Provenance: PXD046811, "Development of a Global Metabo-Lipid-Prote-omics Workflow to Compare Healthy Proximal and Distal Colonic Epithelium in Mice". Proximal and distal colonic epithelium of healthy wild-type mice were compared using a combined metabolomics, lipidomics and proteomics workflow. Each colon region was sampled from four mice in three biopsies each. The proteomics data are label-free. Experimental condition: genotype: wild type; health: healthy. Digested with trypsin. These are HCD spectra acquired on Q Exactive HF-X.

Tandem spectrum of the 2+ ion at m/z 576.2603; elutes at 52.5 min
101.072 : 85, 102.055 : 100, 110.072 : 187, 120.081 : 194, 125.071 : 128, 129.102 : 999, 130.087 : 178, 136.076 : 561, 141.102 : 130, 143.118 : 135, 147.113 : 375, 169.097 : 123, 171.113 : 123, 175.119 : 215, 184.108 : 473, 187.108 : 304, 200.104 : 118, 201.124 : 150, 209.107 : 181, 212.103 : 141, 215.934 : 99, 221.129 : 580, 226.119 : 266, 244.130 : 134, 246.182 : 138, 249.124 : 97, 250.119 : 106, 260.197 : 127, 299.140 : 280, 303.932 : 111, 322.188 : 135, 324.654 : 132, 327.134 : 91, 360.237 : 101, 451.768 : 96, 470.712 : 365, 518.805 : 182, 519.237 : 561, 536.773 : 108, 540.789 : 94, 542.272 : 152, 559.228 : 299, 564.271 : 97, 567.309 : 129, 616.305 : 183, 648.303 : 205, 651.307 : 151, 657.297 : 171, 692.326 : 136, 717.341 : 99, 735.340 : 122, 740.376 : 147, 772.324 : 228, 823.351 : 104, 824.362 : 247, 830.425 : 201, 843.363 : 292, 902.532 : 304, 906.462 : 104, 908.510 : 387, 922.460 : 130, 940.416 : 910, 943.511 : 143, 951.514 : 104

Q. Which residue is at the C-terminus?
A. Arginine (R).

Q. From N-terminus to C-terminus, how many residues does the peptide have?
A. A total of 10 residues.

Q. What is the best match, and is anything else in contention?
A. NPPADDYFGR
Confidence in the match: confident

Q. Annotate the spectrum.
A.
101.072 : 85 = unassigned, 102.055 : 100 = unassigned, 110.072 : 187 = unassigned, 120.081 : 194 = imm. F, 125.071 : 128 = unassigned, 129.102 : 999 = unassigned, 130.087 : 178 = unassigned, 136.076 : 561 = imm. Y, 141.102 : 130 = unassigned, 143.118 : 135 = unassigned, 147.113 : 375 = unassigned, 169.097 : 123 = unassigned, 171.113 : 123 = unassigned, 175.119 : 215 = y1, 184.108 : 473 = a2, 187.108 : 304 = unassigned, 200.104 : 118 = unassigned, 201.124 : 150 = unassigned, 209.107 : 181 = unassigned, 212.103 : 141 = b2, 215.934 : 99 = unassigned, 221.129 : 580 = unassigned, 226.119 : 266 = unassigned, 244.130 : 134 = unassigned, 246.182 : 138 = unassigned, 249.124 : 97 = unassigned, 250.119 : 106 = unassigned, 260.197 : 127 = unassigned, 299.140 : 280 = unassigned, 303.932 : 111 = unassigned, 322.188 : 135 = unassigned, 324.654 : 132 = unassigned, 327.134 : 91 = unassigned, 360.237 : 101 = unassigned, 451.768 : 96 = unassigned, 470.712 : 365 = y8^2, 518.805 : 182 = unassigned, 519.237 : 561 = y9^2, 536.773 : 108 = unassigned, 540.789 : 94 = unassigned, 542.272 : 152 = y4, 559.228 : 299 = unassigned, 564.271 : 97 = unassigned, 567.309 : 129 = unassigned, 616.305 : 183 = unassigned, 648.303 : 205 = unassigned, 651.307 : 151 = unassigned, 657.297 : 171 = y5, 692.326 : 136 = unassigned, 717.341 : 99 = unassigned, 735.340 : 122 = unassigned, 740.376 : 147 = unassigned, 772.324 : 228 = y6, 823.351 : 104 = unassigned, 824.362 : 247 = unassigned, 830.425 : 201 = unassigned, 843.363 : 292 = y7, 902.532 : 304 = unassigned, 906.462 : 104 = unassigned, 908.510 : 387 = unassigned, 922.460 : 130 = unassigned, 940.416 : 910 = y8, 943.511 : 143 = unassigned, 951.514 : 104 = unassigned

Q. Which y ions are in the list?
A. y1, y4, y5, y6, y7, y8 and y9.

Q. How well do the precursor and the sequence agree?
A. By calculation the m/z is 576.2594, which means an error of +1.5 ppm.

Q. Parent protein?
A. Lipoma-preferred partner homolog (Lpp, Q8BFW7), residues 407 to 416.